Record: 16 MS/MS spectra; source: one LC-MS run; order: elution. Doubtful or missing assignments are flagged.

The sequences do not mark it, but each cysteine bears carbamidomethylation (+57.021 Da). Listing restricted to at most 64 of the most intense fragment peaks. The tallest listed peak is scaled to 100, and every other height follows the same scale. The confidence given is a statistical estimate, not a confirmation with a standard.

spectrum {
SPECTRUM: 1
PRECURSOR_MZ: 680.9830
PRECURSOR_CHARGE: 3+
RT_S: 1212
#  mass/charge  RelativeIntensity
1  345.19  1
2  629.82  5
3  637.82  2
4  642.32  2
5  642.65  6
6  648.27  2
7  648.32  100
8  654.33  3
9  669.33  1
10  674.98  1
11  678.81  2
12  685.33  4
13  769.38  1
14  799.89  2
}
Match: STRPQDAGPHARPPS[+79.9663]SSGR
Match probability: 0.35
Also possible: STRPQDAGPHARPPSSS[+79.9663]GR (0.10); STRPQDAGPHARPPSS[+79.9663]SGR (0.10)
The doubt is over which residue is modified.
Assigned peaks under the best match: 648.32 precursor-H3PO4+++, 629.82 y13-H3PO4++, 685.33 b6+, 637.82 b12++, 799.89 y16-H3PO4++, 678.81 y13++, 674.98 precursor-H2O+++, 345.19 b3+, 769.38 b15-H3PO4++, 669.33 y7-H3PO4+

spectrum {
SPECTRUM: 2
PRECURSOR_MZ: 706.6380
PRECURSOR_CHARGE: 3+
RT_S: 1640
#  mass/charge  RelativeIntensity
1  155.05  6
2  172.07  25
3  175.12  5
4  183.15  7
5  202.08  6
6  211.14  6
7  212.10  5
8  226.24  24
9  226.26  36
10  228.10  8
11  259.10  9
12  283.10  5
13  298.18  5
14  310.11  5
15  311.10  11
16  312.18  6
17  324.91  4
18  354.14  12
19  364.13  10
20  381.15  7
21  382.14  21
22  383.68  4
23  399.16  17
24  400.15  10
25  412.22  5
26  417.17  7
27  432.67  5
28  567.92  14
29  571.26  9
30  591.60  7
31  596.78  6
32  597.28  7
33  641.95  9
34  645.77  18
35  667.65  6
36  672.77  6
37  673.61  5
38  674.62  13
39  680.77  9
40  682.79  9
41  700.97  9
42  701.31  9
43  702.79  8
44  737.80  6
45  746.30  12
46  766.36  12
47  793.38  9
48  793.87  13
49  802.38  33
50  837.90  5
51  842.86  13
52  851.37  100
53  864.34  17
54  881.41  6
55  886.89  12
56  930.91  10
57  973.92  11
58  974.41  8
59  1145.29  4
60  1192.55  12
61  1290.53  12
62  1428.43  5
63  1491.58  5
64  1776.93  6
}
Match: GNSSAPISNPNTNPNSS[+79.9663]SHR
Match probability: 0.35
Also possible: GNSSAPISNPNTNPNSSS[+79.9663]HR (0.35); GNSSAPISNPNTNPNS[+79.9663]SSHR (0.30)
The doubt is over which residue is modified.
Assigned peaks under the best match: 851.37 y15++, 802.38 y15-H3PO4++, 172.07 b2+, 645.77 y11++, 399.16 b5-H2O+, 864.34 y7+, 842.86 y15-NH3++, 886.89 y16++, 1290.53 y11+, 746.30 y13++, 1192.55 y11-H3PO4+, 766.36 y7-H3PO4+, 973.92 y18++, 400.15 b5-NH3+, 259.10 b3+, 700.97 precursor-NH3+++, 702.79 y12++, 417.17 b5+, 597.28 y11-H3PO4++ isotope, 183.15 int. PI-CO, 881.41 y17-H3PO4++, 155.05 b2-NH3+, 202.08 int. NS, 596.78 y11-H3PO4++, 211.14 int. PI, 312.18 y2+, 737.80 y13-NH3++, 432.67 y7++, 175.12 y1+, 298.18 int. PIS, 412.22 int. PISN, 837.90 y16-H3PO4++, 212.10 int. NP, 1491.58 y13+, 383.68 y7-H3PO4++

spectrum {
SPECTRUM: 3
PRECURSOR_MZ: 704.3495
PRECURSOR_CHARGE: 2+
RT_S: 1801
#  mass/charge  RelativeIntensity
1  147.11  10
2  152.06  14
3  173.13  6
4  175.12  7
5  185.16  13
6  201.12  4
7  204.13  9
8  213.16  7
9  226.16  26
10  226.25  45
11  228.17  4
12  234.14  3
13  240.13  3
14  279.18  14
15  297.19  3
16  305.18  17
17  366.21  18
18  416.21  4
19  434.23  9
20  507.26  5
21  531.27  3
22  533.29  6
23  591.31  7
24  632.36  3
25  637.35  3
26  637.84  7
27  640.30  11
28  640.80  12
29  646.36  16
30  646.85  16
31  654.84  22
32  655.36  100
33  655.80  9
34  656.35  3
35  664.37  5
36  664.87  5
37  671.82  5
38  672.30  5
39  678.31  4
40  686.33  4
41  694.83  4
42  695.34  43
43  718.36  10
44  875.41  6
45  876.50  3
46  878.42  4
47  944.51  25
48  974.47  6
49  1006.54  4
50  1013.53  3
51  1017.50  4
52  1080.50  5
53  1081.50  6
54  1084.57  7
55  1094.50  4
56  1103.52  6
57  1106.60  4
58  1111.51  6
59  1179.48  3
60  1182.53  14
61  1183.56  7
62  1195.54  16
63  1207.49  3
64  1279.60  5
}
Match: KPAS[+79.9663]PSQVVETGK
Match probability: 0.99
Assigned peaks: 655.36 precursor-H3PO4++, 695.34 precursor-H2O++, 226.16 b2+, 944.51 y9+, 366.21 b4-H3PO4+, 305.18 y3+, 279.18 b3-H2O+, 1182.53 y11+, 640.80 y12++ isotope, 640.30 y12++, 147.11 y1+, 434.23 y4+, 204.13 y2+, 591.31 y12-H3PO4++, 1084.57 y11-H3PO4+, 1111.51 y10+, 1103.52 b10+, 875.41 b8+, 974.47 b9+, 533.29 y5+, 1279.60 y12+, 507.26 y10-H3PO4++, 416.21 y4-H2O+, 632.36 y6+, 1013.53 y10-H3PO4+, 297.19 b3+, 876.50 b9-H3PO4+

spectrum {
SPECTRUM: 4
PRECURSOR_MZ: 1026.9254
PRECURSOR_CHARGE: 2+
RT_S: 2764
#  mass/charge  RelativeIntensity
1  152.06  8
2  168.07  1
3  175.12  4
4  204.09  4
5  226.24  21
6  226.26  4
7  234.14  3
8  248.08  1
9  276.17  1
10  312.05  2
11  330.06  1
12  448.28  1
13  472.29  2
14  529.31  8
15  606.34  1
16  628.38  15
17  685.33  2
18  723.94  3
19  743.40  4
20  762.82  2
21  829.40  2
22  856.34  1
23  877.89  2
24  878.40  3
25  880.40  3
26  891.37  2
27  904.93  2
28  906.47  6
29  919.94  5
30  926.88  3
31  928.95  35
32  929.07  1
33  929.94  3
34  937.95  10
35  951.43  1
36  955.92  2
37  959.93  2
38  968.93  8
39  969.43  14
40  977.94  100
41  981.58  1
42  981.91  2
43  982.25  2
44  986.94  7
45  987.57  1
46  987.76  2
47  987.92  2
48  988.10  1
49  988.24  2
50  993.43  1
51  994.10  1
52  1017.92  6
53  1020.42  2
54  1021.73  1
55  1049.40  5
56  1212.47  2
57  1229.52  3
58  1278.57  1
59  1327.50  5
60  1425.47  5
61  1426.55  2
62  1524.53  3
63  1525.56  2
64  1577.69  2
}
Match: AEAAGERS[+79.9663]NT[+79.9663]YDVGPVTR
Match probability: 0.99
Assigned peaks: 977.94 precursor-H3PO4++, 628.38 y6+, 529.31 y5+, 906.47 y8+, 1017.92 precursor-H2O++, 1049.40 b10-H3PO4+, 1327.50 b12-H3PO4+, 1425.47 b12+, 743.40 y7+, 175.12 y1+, 1524.53 b13+, 926.88 y16++, 878.40 y16-H3PO4++ isotope, 1212.47 b11-H3PO4+, 685.33 b7+, 472.29 y4+, 891.37 y15++, 762.82 y12++, 877.89 y16-H3PO4++, 276.17 y2+

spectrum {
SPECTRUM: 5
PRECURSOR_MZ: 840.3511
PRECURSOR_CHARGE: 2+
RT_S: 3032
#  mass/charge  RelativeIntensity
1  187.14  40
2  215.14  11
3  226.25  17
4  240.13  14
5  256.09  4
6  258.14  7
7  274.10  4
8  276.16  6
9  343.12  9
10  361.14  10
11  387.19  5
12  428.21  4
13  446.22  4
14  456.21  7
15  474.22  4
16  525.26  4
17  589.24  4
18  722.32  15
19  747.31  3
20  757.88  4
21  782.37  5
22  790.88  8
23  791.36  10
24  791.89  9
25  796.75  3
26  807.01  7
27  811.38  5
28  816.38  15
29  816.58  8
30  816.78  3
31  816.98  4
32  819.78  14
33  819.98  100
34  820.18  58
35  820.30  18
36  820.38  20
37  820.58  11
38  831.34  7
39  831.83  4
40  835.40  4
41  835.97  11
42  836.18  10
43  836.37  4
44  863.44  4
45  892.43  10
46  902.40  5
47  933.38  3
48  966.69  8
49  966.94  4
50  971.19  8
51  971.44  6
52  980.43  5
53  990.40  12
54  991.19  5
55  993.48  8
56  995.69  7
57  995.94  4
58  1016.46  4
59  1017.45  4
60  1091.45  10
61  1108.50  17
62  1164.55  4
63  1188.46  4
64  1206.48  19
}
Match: ASDSIDTGIGNSYGS[+79.9663]R
Match probability: 0.60
Also possible: ASDSIDTGIGNS[+79.9663]YGSR (0.30)
The doubt is over which residue is modified.
Assigned peaks under the best match: 1206.48 y11+, 820.30 y7+, 1108.50 y11-H3PO4+, 722.32 y7-H3PO4+, 990.40 y9+, 1091.45 y10+, 892.43 y9-H3PO4+, 791.36 precursor-H3PO4++, 361.14 b4+, 343.12 b4-H2O+, 993.48 y10-H3PO4+, 456.21 b5-H2O+, 831.34 precursor-H2O++, 387.19 int. IDTG, 474.22 b5+, 589.24 b6+, 831.83 precursor-NH3++, 256.09 b3-H2O+, 446.22 a5+, 835.40 y8-H3PO4+, 1188.46 y11-H2O+, 274.10 b3+, 933.38 y8+, 747.31 b8+

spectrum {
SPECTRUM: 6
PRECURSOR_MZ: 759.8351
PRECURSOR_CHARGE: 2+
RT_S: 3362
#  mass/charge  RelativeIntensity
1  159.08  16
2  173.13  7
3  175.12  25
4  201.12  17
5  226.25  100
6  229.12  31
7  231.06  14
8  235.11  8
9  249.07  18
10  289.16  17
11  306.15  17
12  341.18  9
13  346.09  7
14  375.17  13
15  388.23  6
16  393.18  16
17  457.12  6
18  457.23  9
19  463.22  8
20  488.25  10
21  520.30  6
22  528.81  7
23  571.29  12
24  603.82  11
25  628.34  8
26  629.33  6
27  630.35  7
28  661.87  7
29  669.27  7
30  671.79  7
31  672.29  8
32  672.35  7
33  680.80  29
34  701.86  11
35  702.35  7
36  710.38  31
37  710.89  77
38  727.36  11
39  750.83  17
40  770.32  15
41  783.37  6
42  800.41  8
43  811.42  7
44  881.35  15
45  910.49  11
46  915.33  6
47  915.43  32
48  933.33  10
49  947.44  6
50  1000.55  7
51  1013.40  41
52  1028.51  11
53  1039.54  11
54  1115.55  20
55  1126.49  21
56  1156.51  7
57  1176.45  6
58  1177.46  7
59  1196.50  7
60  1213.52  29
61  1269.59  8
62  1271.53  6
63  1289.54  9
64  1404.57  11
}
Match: SAFSLDQTNS[+79.9663]VNR
Match probability: 0.99
Assigned peaks: 1013.40 y8+, 915.43 y8-H3PO4+, 229.12 int. LD, 680.80 y11++, 1213.52 y10+, 175.12 y1+, 1126.49 y9+, 1115.55 y10-H3PO4+, 306.15 b3+, 289.16 y2+, 750.83 precursor-H2O++, 201.12 int. SL, 159.08 b2+, 393.18 b4+, 881.35 y7-NH3+, 770.32 y6+, 375.17 b4-H2O+, 571.29 y5-H3PO4+, 1028.51 y9-H3PO4+, 488.25 b5-H2O+, 672.29 y11-NH3++, 235.11 int. FS, 463.22 int. FSLD, 1196.50 y10-NH3+, 671.79 y11-H2O++, 672.35 y6-H3PO4+, 669.27 y5+, 173.13 int. SL-CO, 388.23 y3+

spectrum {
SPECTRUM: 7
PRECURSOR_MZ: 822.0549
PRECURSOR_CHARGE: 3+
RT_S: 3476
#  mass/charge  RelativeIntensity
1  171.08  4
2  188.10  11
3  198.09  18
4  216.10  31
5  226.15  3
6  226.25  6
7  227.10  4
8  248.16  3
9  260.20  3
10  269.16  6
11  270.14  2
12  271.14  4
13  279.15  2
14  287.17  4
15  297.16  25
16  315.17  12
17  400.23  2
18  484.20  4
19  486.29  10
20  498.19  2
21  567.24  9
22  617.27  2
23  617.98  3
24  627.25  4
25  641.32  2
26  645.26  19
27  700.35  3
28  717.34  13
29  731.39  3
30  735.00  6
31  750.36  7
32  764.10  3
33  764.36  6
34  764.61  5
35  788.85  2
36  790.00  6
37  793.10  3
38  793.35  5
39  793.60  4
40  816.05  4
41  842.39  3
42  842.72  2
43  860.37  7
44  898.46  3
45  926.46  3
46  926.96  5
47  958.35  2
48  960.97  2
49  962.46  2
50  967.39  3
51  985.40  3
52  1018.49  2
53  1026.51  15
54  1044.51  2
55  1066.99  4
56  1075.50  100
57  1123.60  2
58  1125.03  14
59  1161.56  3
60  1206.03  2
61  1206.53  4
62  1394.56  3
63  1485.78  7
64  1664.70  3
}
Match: NTVPEQET[+79.9663]PKVATEESSAPEIK
Match probability: 0.85
Assigned peaks: 1075.50 y19++, 216.10 b2+, 297.16 b3-H2O+, 198.09 b2-H2O+, 1026.51 y19-H3PO4++, 1125.03 y20++, 717.34 y19+++, 315.17 b3+, 188.10 a2+, 486.29 y4+, 1485.78 y14+, 750.36 y20+++, 816.05 precursor-H2O+++, 287.17 a3+, 227.10 int. PE, 484.20 int. PEQE, 1066.99 y19-NH3++, 1161.56 y11+, 260.20 y2+, 731.39 y7+, 226.15 int. PK, 962.46 y17++

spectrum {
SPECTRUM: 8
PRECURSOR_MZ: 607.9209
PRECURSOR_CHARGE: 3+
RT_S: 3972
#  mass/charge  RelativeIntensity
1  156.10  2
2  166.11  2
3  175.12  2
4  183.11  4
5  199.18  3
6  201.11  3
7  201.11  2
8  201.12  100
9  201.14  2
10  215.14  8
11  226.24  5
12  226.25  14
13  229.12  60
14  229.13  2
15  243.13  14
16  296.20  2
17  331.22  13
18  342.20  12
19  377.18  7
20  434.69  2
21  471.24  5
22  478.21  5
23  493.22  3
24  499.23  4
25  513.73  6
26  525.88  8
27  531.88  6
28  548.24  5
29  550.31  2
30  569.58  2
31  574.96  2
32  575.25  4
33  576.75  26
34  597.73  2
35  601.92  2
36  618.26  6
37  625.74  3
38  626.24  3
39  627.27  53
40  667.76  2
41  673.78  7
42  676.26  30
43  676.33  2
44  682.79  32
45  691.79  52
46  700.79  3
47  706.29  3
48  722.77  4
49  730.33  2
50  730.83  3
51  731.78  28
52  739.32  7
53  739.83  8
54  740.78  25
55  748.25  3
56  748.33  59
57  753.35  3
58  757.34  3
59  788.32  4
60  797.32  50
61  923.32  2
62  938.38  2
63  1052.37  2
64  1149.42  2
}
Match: DLLETGS[+79.9663]ASDCFDRR
Match probability: 0.99
Assigned peaks: 201.12 a2+, 229.12 b2+, 748.33 y13-H3PO4++, 627.27 y11-H3PO4++, 691.79 y12-H3PO4++, 797.32 y13++, 676.26 y11++, 731.78 y12-H2O++, 576.75 y10-H3PO4++, 740.78 y12++, 243.13 int. LE, 331.22 y2+, 342.20 b3+, 215.14 int. LE-CO, 377.18 y5++, 531.88 y13+++, 513.73 y8++, 548.24 y9-H3PO4++, 478.21 y7++, 471.24 b4+, 788.32 y13-H2O++, 753.35 y5+, 626.24 y10++ isotope, 625.74 y10++, 175.12 y1+, 601.92 precursor-H2O+++, 938.38 y7-NH3+, 569.58 y14+++, 434.69 y6++, 166.11 y2++

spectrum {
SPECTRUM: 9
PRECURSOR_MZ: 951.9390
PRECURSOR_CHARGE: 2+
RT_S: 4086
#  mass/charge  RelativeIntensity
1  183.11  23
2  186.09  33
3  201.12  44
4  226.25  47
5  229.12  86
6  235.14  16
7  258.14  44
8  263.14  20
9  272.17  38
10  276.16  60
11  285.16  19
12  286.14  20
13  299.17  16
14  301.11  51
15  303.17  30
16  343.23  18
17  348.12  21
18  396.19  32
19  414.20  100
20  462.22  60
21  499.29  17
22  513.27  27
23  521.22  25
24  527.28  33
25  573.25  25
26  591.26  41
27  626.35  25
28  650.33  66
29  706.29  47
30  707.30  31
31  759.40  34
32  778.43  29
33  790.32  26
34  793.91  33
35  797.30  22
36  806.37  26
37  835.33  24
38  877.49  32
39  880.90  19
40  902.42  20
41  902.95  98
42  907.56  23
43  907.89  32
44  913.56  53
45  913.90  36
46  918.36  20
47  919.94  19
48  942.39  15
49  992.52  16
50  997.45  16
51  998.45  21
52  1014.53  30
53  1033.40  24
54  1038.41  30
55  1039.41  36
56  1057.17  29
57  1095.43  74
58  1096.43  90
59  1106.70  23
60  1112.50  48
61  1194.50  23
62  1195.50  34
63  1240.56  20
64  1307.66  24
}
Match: AM[+15.9949]S[+79.9663]PISEVDVKPGFSSR
Match probability: 0.90
Assigned peaks: 902.95 precursor-H3PO4++, 650.33 y6+, 759.40 y14++, 793.91 y15-H3PO4++, 877.49 y8+, 778.43 y7+, 1307.66 y12+, 919.94 precursor-CH4SO++, 992.52 y9+

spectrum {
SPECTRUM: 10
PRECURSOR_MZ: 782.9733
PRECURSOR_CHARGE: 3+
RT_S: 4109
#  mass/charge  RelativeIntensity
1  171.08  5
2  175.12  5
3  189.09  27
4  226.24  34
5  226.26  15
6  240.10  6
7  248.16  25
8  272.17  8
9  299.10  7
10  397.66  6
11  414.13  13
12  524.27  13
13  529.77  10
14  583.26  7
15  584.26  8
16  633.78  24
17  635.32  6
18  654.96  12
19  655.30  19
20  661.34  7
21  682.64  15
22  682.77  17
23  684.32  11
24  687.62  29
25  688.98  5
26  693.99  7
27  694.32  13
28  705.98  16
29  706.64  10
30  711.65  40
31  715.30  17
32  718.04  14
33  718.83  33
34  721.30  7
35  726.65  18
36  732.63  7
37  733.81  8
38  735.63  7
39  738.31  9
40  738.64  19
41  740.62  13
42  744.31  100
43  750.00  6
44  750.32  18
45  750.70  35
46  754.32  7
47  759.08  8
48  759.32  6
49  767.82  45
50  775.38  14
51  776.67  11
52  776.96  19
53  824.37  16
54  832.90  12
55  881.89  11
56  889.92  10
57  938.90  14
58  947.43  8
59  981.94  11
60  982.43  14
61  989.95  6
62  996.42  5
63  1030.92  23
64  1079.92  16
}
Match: STS[+79.9663]DNDLGITGS[+79.9663]REDDFETK
Match probability: 0.85
Also possible: STS[+79.9663]DNDLGIT[+79.9663]GSREDDFETK (0.05)
The doubt is over which residue is modified.
Assigned peaks under the best match: 767.82 y13++, 718.83 y13-H3PO4++, 189.09 b2+, 248.16 y2+, 633.78 y11-H3PO4++, 1030.92 y18-H3PO4++, 776.96 precursor-H2O+++, 750.32 precursor-H3PO4+++, 682.77 y11++, 824.37 y14++, 1079.92 y18++, 775.38 y14-H3PO4++, 938.90 y16++, 524.27 y4+, 832.90 y15-H3PO4++, 881.89 y15++, 889.92 y16-H3PO4++, 947.43 y17-H3PO4++, 583.26 y10-H3PO4++, 996.42 y17++, 171.08 b2-H2O+

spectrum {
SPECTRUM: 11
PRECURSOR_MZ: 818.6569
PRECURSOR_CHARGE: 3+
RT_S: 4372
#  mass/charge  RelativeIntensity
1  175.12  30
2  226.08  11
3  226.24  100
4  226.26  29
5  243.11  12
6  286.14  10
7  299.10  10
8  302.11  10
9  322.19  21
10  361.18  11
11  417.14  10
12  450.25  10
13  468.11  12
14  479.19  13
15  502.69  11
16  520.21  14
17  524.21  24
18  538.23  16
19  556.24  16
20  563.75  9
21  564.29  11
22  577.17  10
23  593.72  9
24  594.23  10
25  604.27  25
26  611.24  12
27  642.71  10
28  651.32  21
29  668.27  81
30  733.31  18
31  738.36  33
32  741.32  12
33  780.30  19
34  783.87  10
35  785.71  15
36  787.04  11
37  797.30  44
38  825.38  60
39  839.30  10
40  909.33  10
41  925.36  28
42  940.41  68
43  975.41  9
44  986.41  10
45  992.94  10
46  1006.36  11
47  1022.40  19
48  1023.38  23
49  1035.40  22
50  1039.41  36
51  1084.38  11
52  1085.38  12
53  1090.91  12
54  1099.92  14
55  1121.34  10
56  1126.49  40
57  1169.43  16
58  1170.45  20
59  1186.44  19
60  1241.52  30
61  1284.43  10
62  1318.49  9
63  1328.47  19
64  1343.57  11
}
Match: NS[+79.9663]DASVNASDATDWDSSSNQFR
Match probability: 0.85
Also possible: NSDAS[+79.9663]VNASDATDWDSSSNQFR (0.10)
The doubt is over which residue is modified.
Assigned peaks under the best match: 940.41 y8+, 825.38 y7+, 1126.49 y9+, 738.36 y6+, 1241.52 y10+, 175.12 y1+, 322.19 y2+, 651.32 y5+, 1170.45 y21++, 1328.47 b13+, 556.24 b6-H3PO4+, 468.11 b4+, 741.32 b8-H3PO4+, 564.29 y4+, 839.30 b8+, 417.14 int. DWD, 450.25 y3+, 299.10 b3-H3PO4+, 563.75 y9++

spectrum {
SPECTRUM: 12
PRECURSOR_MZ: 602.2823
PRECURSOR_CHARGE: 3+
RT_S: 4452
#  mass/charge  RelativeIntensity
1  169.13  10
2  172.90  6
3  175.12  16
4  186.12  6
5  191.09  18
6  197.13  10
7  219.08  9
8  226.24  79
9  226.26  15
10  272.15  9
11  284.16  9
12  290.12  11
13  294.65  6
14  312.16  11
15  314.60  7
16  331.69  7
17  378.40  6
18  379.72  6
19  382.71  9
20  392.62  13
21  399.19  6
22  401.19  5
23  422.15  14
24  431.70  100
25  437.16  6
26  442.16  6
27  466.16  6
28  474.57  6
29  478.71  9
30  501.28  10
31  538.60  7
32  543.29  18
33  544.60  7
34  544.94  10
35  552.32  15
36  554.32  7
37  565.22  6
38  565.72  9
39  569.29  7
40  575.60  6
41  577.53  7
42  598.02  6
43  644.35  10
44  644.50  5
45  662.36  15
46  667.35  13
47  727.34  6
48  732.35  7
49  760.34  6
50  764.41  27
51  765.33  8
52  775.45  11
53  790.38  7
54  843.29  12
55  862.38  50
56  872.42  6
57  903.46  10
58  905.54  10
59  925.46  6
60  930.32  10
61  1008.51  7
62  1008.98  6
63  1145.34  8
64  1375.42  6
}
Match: SMALSPVDAAPPS[+79.9663]PTQR
Match probability: 0.90
Assigned peaks: 431.70 y7++, 862.38 y7+, 764.41 y7-H3PO4+, 191.09 a2+, 175.12 y1+, 667.35 y6-H3PO4+, 290.12 b3+, 312.16 int. PVD, 501.28 y4+, 219.08 b2+, 382.71 y7-H3PO4++, 284.16 int. SPV, 765.33 y6+, 399.19 int. SPVD, 872.42 b9+

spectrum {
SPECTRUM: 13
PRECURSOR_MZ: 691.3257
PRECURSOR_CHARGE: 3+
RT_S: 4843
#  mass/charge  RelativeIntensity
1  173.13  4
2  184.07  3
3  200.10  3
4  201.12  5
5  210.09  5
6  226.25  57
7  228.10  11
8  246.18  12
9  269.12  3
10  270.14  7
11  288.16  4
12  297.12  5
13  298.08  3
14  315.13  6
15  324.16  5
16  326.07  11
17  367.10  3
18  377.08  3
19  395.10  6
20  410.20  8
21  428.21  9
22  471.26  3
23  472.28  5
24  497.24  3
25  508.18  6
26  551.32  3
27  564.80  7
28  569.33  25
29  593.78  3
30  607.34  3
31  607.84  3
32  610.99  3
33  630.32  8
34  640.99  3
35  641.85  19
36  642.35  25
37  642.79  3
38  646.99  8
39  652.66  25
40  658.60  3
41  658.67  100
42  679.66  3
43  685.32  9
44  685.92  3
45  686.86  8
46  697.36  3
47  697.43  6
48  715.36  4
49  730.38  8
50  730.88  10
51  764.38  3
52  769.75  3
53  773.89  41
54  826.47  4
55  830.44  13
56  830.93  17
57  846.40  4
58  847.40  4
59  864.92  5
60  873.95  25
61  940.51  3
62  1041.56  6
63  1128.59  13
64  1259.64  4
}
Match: S[+79.9663]GTSLSSLMSTNEKPPEVK
Match probability: 0.90
Also possible: SGT[+79.9663]SLSSLMSTNEKPPEVK (0.10)
The doubt is over which residue is modified.
Assigned peaks under the best match: 658.67 precursor-H3PO4+++, 773.89 y14++, 569.33 y5+, 873.95 y16++, 830.93 y15++ isotope, 1128.59 y10+, 830.44 y15++, 246.18 y2+, 326.07 b3+, 228.10 b3-H3PO4+, 730.88 y13++ isotope, 685.32 precursor-H2O+++, 428.21 b5-H3PO4+, 730.38 y13++, 630.32 y11++, 686.86 y12++, 564.80 y10++, 270.14 int. SLS-H2O, 315.13 b4-H3PO4+, 395.10 b4-H2O+, 1041.56 y9+, 697.43 y6+, 508.18 b5-H2O+, 864.92 b17-H3PO4++, 472.28 y4+, 324.16 int. PPE, 201.12 int. SL, 173.13 int. SL-CO, 715.36 b8-H3PO4+, 1259.64 y11+, 288.16 int. SLS, 826.47 y7+, 847.40 b9-H3PO4+ isotope, 846.40 b9-H3PO4+, 940.51 y8+, 298.08 a3+, 551.32 y5-H2O+

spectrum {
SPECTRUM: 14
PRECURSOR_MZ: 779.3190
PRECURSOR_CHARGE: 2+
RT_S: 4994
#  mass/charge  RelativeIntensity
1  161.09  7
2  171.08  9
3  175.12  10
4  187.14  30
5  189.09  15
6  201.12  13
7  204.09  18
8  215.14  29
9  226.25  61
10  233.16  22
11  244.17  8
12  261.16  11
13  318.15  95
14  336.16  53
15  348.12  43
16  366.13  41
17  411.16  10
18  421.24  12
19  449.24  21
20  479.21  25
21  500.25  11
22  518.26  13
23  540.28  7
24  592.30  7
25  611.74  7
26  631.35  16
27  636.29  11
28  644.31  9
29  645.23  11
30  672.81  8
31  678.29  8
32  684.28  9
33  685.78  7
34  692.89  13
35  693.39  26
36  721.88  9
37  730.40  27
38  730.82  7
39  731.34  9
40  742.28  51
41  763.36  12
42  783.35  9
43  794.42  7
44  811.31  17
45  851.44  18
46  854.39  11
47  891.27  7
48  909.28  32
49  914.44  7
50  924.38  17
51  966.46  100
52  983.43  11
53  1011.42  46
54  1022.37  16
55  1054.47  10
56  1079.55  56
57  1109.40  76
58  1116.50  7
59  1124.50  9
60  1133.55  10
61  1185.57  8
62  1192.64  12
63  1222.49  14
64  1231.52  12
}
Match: STFISIS[+79.9663]PSM[+15.9949]S[+79.9663]PK
Match probability: 0.98
Assigned peaks: 318.15 b3-H2O+, 1109.40 y9+, 336.16 b3+, 742.28 y6+, 1011.42 y9-H3PO4+, 909.28 y7+, 233.16 int. FI-CO, 449.24 b4+, 811.31 y7-H3PO4+, 924.38 y8-H3PO4+, 631.35 b6-H2O+, 1022.37 y8+, 189.09 b2+, 1222.49 y10+, 201.12 int. IS, 518.26 b5-H2O+, 421.24 a4+, 645.23 y5+, 261.16 int. FI, 636.29 y11-H3PO4++, 411.16 y3+, 644.31 y6-H3PO4+, 171.08 b2-H2O+, 1124.50 y10-H3PO4+, 244.17 y2+, 678.29 y6-CH4SO+, 611.74 y10++, 161.09 a2+, 891.27 y7-H2O+

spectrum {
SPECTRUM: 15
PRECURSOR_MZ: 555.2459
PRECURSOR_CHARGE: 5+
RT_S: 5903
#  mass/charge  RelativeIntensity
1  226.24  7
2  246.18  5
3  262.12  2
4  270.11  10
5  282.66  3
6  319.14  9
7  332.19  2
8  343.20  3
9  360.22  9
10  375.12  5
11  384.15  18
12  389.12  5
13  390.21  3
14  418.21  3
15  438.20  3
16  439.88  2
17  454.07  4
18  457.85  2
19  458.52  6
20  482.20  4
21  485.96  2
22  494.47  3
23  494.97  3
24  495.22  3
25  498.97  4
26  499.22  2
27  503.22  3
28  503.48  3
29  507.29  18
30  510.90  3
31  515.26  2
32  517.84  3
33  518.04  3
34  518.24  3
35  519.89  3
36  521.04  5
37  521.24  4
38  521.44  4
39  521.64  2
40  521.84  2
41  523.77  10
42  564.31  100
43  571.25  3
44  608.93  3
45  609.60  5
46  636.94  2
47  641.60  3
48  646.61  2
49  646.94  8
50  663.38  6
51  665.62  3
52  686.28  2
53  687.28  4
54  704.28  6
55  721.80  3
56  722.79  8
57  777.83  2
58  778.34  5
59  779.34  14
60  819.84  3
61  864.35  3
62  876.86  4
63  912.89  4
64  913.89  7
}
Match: FNKMHEELDVMPS[+79.9663]STS[+79.9663]YEKLVK
Match probability: 0.25
Also possible: FNKMHEELDVMPS[+79.9663]S[+79.9663]TSYEKLVK (0.15); FNKMHEELDVMPSS[+79.9663]TS[+79.9663]YEKLVK (0.10); FNKMHEELDVMPS[+79.9663]STSY[+79.9663]EKLVK (0.10)
The doubt is over which residue is modified.
Assigned peaks under the best match: 913.89 b15++, 246.18 y2+, 609.60 b15+++, 521.24 b4+, 390.21 b3+, 819.84 b13++, 515.26 y8-H2O++, 262.12 b2+

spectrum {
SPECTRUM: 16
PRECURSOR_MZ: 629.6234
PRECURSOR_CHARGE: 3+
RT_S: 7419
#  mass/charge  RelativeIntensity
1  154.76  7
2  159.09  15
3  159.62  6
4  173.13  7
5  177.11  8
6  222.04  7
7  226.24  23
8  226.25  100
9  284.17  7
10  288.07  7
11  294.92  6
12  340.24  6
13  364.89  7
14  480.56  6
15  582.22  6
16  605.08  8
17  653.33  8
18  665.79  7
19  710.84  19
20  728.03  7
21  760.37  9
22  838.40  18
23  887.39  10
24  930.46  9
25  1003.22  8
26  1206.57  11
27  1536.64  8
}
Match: IS[+79.9663]SVDVFENWFAQHK
Match probability: 0.50
Also possible: ISS[+79.9663]VDVFENWFAQHK (0.45)
The doubt is over which residue is modified.
Assigned peaks under the best match: 710.84 y11++, 838.40 y14-H3PO4++, 159.09 imm(W), 1206.57 y9+, 887.39 y14++, 930.46 y7+, 760.37 y12++, 653.33 y10++, 284.17 y2+, 582.22 b5+

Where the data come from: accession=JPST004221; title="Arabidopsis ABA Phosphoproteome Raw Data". The sample originates from Arabidopsis thaliana. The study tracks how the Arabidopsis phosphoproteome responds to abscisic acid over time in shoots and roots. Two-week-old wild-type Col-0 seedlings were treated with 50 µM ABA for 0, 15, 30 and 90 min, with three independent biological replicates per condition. Sample details: strain: Col-0; genotype: wild type; material: root; treatment: abscisic acid (ABA); dose: 50 µM; time: 0 min; extract: phosphopeptide enrichment (HAMMOC). The proteins had been digested by trypsin. Acquisition details: instrument Q Exactive, fragmentation HCD.